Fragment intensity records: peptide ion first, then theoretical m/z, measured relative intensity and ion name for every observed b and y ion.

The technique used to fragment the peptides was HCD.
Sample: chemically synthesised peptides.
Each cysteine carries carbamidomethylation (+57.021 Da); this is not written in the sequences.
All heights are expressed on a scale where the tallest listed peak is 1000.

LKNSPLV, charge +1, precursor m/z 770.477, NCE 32
[231.170, 90] [y2]  [242.186, 230] [b2]  [328.223, 1000] [y3]
[356.229, 220] [b3]  [415.255, 390] [y4]  [443.261, 590] [b4]
[529.298, 100] [y5]  [540.314, 120] [b5]  [653.398, 290] [b6]
[657.393, 200] [y6]

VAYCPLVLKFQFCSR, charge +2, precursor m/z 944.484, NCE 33
[171.113, 120] [b2]  [175.119, 70] [y1]  [334.176, 200] [b3]
[422.182, 40] [y3]  [494.207, 60] [b4]  [543.282, 20] [y8^2]
[569.250, 80] [y4]  [591.260, 20] [b5]  [592.816, 30] [y9^2]
[649.358, 30] [y10^2]  [697.309, 110] [y5]  [697.884, 350] [y11^2]
[704.344, 60] [b6]  [777.900, 180] [y12^2]  [803.412, 40] [b7]
[844.377, 350] [y6]  [859.431, 130] [y13^2]  [894.950, 100] [y14^2]
[972.472, 360] [y7]  [1085.556, 590] [y8]  [1184.625, 280] [y9]
[1297.708, 110] [y10]  [1394.761, 1000] [y11]  [1554.792, 120] [y12]
[1717.855, 40] [y13]

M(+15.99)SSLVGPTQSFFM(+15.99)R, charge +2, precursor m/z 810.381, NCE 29
[175.119, 60] [y1]  [235.075, 510] [b2]  [322.107, 200] [b3]
[322.154, 30] [y2]  [435.191, 230] [b4]  [469.223, 50] [y3]
[515.245, 50] [y8^2]  [534.259, 130] [b5]  [543.755, 50] [y9^2]
[591.281, 20] [b6]  [593.290, 40] [y10^2]  [616.291, 40] [y4]
[703.323, 90] [y5]  [831.382, 40] [y6]  [932.429, 30] [y7]
[1004.472, 10] [b10]  [1029.482, 330] [y8]  [1086.504, 1000] [y9]
[1185.572, 260] [y10]  [1298.656, 60] [y11]  [1385.688, 30] [y12]

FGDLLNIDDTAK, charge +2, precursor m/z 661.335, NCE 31
[147.113, 60] [y1]  [205.097, 140] [b2]  [218.150, 40] [y2]
[319.198, 120] [y3]  [320.124, 1000] [b3]  [433.208, 160] [b4]
[434.225, 150] [y4]  [546.292, 50] [b5]  [549.251, 290] [y5]
[660.335, 10] [b6]  [662.336, 230] [y6]  [773.419, 20] [b7]
[776.378, 830] [y7]  [889.463, 650] [y8]  [1002.547, 150] [y9]
[1117.573, 130] [y10]  [1174.595, 180] [y11]

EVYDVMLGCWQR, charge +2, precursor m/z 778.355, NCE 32
[175.119, 160] [y1]  [229.118, 270] [b2]  [303.178, 70] [y2]
[392.182, 30] [b3]  [489.257, 50] [y3]  [507.209, 220] [b4]
[606.277, 80] [b5]  [649.287, 150] [y4]  [706.309, 1000] [y5]
[737.317, 30] [b6]  [819.393, 690] [y6]  [950.434, 1000] [y7]
[1049.502, 320] [y8]  [1164.529, 330] [y9]  [1327.592, 330] [y10]

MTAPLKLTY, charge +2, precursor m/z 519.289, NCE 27
[182.081, 200] [y1]  [233.095, 410] [b2]  [283.129, 110] [y2]
[304.133, 70] [b3]  [367.726, 510] [y6^2]  [403.245, 220] [y7^2]
[428.752, 20] [b8^2]  [514.269, 10] [b5]  [524.308, 100] [y4]
[637.392, 80] [y5]  [642.364, 10] [b6]  [734.445, 1000] [y6]
[755.448, 80] [b7]  [805.482, 660] [y7]  [856.496, 120] [b8]
[906.529, 250] [y8]

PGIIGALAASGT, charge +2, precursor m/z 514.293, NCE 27
[120.066, 697] [y1]  [155.081, 434] [b2]  [177.087, 460] [y2]
[264.119, 250] [y3]  [268.166, 1000] [b3]  [335.156, 290] [y4]
[381.250, 658] [b4]  [406.193, 171] [y5]  [438.271, 263] [b5]
[509.308, 671] [b6]  [519.277, 197] [y6]  [622.392, 750] [b7]
[647.336, 92] [y8]  [693.429, 710] [b8]  [764.466, 500] [b9]
[851.499, 237] [b10]  [908.520, 132] [b11]

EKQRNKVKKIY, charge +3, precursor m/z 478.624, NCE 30
[182.081, 1000] [y1]  [295.165, 130] [y2]  [392.725, 60] [b6^2]
[423.260, 100] [y3]  [442.259, 220] [b7^2]  [506.307, 250] [b8^2]
[524.835, 100] [y8^2]  [551.355, 210] [y4]  [570.354, 300] [b9^2]
[588.864, 490] [y9^2]  [626.896, 950] [b10^2]  [650.424, 110] [y5]
[656.347, 70] [b5]  [883.511, 70] [b7]

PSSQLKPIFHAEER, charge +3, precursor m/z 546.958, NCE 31
[175.119, 162] [y1]  [185.092, 297] [b2]  [272.124, 81] [b3]
[304.162, 297] [y2]  [321.154, 406] [y5^2]  [369.711, 54] [b7^2]
[394.688, 189] [y6^2]  [400.183, 243] [b4]  [426.253, 27] [b8^2]
[433.204, 135] [y3]  [451.230, 54] [y7^2]  [499.756, 648] [y8^2]
[504.241, 595] [y4]  [513.267, 189] [b5]  [563.804, 351] [y9^2]
[568.317, 108] [b10^2]  [603.835, 54] [b11^2]  [620.346, 162] [y10^2]
[641.300, 432] [y5]  [668.356, 54] [b12^2]  [684.375, 81] [y11^2]
[727.891, 459] [y12^2]  [732.878, 27] [b13^2]  [771.407, 676] [y13^2]
[788.369, 324] [y6]  [851.499, 27] [b8]  [901.453, 81] [y7]
[998.505, 1000] [y8]  [1126.600, 81] [y9]  [1239.684, 27] [y10]

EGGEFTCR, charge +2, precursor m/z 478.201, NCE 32
[175.119, 190] [y1]  [187.071, 580] [b2]  [244.093, 100] [b3]
[292.136, 60] [y4^2]  [335.150, 420] [y2]  [373.135, 10] [b4]
[436.197, 1000] [y3]  [583.266, 950] [y4]  [712.308, 80] [y5]
[769.330, 140] [y6]  [826.351, 110] [y7]

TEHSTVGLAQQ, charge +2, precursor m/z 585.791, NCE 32
[147.076, 1000] [y1]  [275.135, 210] [y2]  [346.172, 120] [y3]
[368.156, 190] [b3]  [448.727, 70] [b9^2]  [455.188, 130] [b4]
[556.236, 130] [b5]  [655.305, 260] [b6]  [712.326, 600] [b7]
[825.410, 630] [b8]  [896.447, 480] [b9]  [1024.506, 140] [b10]

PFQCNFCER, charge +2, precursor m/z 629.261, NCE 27
[175.119, 110] [y1]  [245.128, 410] [b2]  [304.162, 60] [y2]
[373.187, 240] [b3]  [464.192, 150] [y3]  [507.200, 150] [y7^2]
[533.218, 40] [b4]  [580.734, 210] [y8^2]  [611.261, 140] [y4]
[647.261, 30] [b5]  [725.304, 240] [y5]  [794.329, 30] [b6]
[885.334, 760] [y6]  [1013.393, 1000] [y7]  [1083.402, 10] [b8]
[1160.461, 420] [y8]